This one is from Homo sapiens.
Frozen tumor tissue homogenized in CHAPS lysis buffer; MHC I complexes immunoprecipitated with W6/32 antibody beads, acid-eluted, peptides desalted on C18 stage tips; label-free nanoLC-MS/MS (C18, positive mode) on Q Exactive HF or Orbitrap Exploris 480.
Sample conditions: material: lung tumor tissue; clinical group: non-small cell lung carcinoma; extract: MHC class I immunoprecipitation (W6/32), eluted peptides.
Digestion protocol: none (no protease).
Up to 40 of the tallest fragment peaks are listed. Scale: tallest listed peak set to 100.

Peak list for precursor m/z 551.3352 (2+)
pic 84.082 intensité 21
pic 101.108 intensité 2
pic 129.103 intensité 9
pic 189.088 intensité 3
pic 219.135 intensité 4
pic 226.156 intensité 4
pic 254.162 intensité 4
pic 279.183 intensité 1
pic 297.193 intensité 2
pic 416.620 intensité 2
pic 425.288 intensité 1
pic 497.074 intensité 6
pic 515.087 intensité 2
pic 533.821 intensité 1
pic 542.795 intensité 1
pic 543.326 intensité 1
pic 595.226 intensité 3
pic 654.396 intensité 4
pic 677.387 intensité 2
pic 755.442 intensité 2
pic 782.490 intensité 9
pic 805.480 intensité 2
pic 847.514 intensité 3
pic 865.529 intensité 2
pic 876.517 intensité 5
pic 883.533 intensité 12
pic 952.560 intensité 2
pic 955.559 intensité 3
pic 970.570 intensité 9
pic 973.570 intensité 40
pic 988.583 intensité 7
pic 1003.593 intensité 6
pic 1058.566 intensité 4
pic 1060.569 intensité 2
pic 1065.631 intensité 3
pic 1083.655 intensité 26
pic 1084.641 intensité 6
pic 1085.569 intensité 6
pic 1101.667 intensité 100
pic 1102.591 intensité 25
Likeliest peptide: KPAKTQKTSL
Posterior probability: 99%
PTMs: none
Chemical formula: C48H88N14O15
Error: +0.4 ppm
From protein: Regulator of G-protein signaling 5 (RGS5, O15539)
Location: 46-55
Species: Homo sapiens
Order not shown by the fragments: T5-Q6
Peak identities:
- 84.082: immonium K-NH3
- 101.108: a1
- 219.135: y2
- 226.156: b2
- 279.183: b3-H2O
- 297.193: b3
- 425.288: b4
- 654.396: b6
- 677.387: y6
- 782.490: b7
- 805.480: y7
- 865.529: b8-H2O
- 876.517: y8
- 883.533: b8
- 952.560: b9-H2O
- 955.559: y9-H2O
- 970.570: b9
- 973.570: y9
- 1101.667: prec